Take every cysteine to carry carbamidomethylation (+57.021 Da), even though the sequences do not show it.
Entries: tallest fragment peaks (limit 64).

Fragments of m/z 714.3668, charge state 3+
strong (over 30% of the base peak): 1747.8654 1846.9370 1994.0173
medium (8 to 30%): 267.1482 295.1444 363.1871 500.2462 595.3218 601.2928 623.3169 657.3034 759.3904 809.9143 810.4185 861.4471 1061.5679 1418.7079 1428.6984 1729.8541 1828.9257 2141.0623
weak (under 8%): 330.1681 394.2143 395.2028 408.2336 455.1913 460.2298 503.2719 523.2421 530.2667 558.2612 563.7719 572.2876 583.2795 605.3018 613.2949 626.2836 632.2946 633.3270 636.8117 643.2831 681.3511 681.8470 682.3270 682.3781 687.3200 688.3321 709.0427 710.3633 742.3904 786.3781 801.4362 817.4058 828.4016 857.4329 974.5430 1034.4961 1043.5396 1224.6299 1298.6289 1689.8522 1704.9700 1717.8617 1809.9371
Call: FFVETVGHYSLFLTHSEK
Assignment confidence: secure
Formula: C102H145N23O28
Monoisotopic mass: 2140.0629 Da
Precursor mass error: +7.3 ppm
Intensity explained: 67%
Cleavages seen: 14 of 17
Precursor neutral mass: 2140.079 Da
Order not fixed by the main ion series: F12-L13, S16-K18
Matched peaks:
a2: 267.15
b2: 295.14
internal VET: 330.17
y3: 363.19
b3: 394.21
internal TVGH: 395.20
internal THSE: 455.19
y4: 500.25
y5-H2O: 583.28
y5: 601.29
y11++: 681.35
y13++: 759.39
y14++: 809.91
y14++ isotope: 810.42
y7: 861.45
y8: 974.54
y9: 1061.57
y10: 1224.63
y12: 1418.71
y15-H2O: 1729.85
y15: 1747.87
y16-H2O: 1828.93
y16: 1846.94
y17: 1994.02
parent: 2141.06

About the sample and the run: Sample from Mus musculus. Proteolysis: trypsin. The instrument was Q Exactive HF, and the fragmentation method was CID.